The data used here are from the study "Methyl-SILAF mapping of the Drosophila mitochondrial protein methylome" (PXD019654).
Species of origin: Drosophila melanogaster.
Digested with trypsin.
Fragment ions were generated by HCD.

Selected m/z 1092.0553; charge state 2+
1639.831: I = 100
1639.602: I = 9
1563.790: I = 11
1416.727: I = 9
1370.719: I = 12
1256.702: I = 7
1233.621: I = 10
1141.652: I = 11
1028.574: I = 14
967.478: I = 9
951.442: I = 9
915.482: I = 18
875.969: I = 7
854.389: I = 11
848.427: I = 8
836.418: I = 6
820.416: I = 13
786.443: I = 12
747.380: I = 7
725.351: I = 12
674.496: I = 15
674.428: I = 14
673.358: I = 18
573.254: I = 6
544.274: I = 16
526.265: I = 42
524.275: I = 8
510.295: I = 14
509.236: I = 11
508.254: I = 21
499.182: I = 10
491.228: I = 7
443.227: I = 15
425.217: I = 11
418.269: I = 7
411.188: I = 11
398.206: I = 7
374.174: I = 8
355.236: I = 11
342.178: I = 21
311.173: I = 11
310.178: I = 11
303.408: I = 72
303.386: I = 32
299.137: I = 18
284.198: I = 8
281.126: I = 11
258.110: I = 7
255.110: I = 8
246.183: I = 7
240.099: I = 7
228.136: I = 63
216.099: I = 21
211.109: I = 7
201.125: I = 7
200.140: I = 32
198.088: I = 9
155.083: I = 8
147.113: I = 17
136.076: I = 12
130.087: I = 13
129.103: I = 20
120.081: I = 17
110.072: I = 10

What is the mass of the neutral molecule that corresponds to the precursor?
That works out to 2182.096 Da: (m/z − 1.00728) × 2.

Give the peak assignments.
147.113 y1 +K, 310.178 y2 +Y, 510.295 y4 +SL, 673.358 y5 +Y, 786.443 y6 +L, 915.482 y7 +E, 1028.574 y8 +L, 1141.652 y9 +L, 1370.719 y11 +ND, 1639.831 y14 +PGD, 820.416 y14^2, 228.136 b2 +NL, 342.178 b3 +N, 443.227 b4 +T, 544.274 b5 +T, 129.103 y1-H2O, 130.087 y1-NH3, 211.109 b2-NH3, 425.217 b4-H2O, 526.265 b5-H2O, 200.140 a2, 155.083 PG internal, 198.088 NT-H2O internal, 201.125 SL internal, 216.099 NT internal, 499.182 PGDND internal, 136.076 imm Y

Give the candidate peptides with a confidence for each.
NLNTTPGDNDLLELYSLYK
Confidence in the match: high
Other candidates: none found

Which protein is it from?
Acyl-CoA binding protein 1, isoform A (Acbp1, Q9VLS4), residues 16 to 34.

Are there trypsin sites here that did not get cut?
None present.

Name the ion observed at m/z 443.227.
m/z: 443.227 | Ion: b4 | Description: the first 4 residues (NLNT), charge 1+